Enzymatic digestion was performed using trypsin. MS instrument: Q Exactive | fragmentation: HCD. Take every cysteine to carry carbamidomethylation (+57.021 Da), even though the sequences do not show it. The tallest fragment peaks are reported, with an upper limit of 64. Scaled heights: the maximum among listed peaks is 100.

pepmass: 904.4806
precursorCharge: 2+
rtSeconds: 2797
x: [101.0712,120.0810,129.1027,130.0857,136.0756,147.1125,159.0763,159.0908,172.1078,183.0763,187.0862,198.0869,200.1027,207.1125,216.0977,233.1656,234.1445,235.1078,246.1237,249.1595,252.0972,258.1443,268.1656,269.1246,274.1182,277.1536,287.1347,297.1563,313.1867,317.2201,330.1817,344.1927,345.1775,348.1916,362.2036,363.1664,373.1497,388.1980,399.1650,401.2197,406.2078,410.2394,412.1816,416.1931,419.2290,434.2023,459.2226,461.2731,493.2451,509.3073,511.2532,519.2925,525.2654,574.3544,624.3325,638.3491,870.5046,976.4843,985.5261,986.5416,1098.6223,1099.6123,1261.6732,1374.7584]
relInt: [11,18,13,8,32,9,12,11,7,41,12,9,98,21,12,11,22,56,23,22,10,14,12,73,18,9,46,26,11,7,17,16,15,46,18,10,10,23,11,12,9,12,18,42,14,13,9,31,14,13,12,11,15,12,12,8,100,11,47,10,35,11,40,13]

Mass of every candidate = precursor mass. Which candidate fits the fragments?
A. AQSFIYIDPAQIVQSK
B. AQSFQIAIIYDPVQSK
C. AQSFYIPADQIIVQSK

A, i.e. AQSFIYIDPAQIVQSK. Count the b and y ions that match: 13 for A, 8 for B and 10 for C.

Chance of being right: 0.99
Matched peaks: y1 (147.1125), y2 (234.1445), y3 (362.2036), y4 (461.2731), y5 (574.3544), y8 (870.5046), y9 (985.5261), y10 (1098.6223), y11 (1261.6732), y12 (1374.7584), b2 (200.1027), b3 (287.1347), b4 (434.2023), y1-H2O (129.1027), y1-NH3 (130.0857), y3-H2O (344.1927), y3-NH3 (345.1775), b2-NH3 (183.0763), b3-H2O (269.1246), b4-H2O (416.1931), a2 (172.1078), a4 (406.2078), QS-H2O internal (198.0869), SF-CO internal (207.1125), QS internal (216.0977), SF internal (235.1078), IY-CO internal (249.1595), IY internal (277.1536), PAQ internal (297.1563), AQI internal (313.1867), SFI-H2O internal (330.1817), SFI internal (348.1916), QSF internal (363.1664), PAQI internal (410.2394), DPAQ internal (412.1816), PAQIV internal (509.3073), SFIY internal (511.2532), Q immonium (101.0712), F immonium (120.0810), Y immonium (136.0756)